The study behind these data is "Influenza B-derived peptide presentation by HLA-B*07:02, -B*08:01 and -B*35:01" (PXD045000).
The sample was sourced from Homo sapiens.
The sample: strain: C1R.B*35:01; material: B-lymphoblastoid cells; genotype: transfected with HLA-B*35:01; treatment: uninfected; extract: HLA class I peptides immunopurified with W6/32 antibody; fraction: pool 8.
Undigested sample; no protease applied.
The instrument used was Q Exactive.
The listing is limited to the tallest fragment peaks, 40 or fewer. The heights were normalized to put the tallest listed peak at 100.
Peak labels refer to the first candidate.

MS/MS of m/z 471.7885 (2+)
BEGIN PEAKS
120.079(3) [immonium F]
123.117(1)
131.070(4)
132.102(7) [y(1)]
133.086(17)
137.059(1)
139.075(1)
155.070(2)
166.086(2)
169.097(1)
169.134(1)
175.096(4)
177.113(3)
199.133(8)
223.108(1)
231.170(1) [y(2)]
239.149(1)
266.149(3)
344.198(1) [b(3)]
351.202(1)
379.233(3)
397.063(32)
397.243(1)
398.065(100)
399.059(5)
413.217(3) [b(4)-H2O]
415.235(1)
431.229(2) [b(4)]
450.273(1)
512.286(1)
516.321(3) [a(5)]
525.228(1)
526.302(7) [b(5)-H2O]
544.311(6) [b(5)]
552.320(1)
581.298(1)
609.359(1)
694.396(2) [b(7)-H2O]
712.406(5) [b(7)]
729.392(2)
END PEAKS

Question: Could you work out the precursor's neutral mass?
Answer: Multiplying (m/z − 1.00728) by 2 gives a neutral mass of 941.562 Da.

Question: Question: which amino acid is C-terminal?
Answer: It is leucine or isoleucine (L/I).

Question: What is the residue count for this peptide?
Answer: It contains 9 residues.

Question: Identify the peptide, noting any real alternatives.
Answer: FPVSIPAVL 99%